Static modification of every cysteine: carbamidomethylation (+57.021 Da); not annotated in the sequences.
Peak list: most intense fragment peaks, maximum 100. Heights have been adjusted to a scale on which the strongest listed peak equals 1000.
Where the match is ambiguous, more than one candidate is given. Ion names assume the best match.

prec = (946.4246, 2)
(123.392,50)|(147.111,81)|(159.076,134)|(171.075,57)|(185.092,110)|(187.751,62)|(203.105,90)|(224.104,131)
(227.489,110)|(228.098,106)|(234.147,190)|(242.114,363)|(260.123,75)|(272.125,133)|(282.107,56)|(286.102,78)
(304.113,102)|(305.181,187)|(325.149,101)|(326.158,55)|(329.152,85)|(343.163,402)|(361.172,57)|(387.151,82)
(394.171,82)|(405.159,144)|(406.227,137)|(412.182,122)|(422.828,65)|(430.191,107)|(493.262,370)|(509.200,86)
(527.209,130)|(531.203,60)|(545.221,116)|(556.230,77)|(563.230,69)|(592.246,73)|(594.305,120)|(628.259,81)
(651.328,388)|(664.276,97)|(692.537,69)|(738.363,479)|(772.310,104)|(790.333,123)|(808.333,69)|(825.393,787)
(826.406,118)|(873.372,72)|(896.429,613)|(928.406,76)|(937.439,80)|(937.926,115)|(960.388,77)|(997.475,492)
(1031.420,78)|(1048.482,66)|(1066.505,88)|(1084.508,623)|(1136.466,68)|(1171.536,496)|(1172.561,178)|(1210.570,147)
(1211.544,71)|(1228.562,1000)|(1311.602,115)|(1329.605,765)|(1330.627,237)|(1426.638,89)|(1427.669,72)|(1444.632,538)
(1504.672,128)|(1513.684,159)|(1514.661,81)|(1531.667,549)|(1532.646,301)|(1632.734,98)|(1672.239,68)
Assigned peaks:
mz,ion
147.111,y1
234.147,y2
305.181,y3
406.227,y4
493.262,y5
594.305,y6
651.328,y7
738.363,y8
825.393,y9
896.429,y10
997.475,y11
1084.508,y12
1171.536,y13
1228.562,y14
1329.605,y15
1444.632,y16
1531.667,y17
1632.734,y18
159.076,b2
260.123,b3
361.172,b4
563.230,b6
664.276,b7
808.333,b9
1066.505,y12-H2O
1211.544,y14-NH3
1311.602,y15-H2O
1426.638,y16-H2O
1514.661,y17-NH3
242.114,b3-H2O
343.163,b4-H2O
430.191,b5-H2O
545.221,b6-H2O
1136.466,b13-H2O
286.102,TSD-H2O internal
304.113,TSD internal
405.159,TTSD internal
Putative peptide: ASTTSDTGSSTASSGTSTASK
Posterior probability: 0.99
Backbone bonds with an ion: 19 of 20
Protein match: Mucin-21 (A0AAA9S8N5)
Position in protein: 171-191

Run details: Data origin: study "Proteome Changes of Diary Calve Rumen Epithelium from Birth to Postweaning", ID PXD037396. The specimen is from Bos taurus. Sample conditions: strain: Holstein; material: rumen epithelium. Protease used: trypsin. Peptides were fragmented with HCD and the spectra were recorded on Q Exactive HF.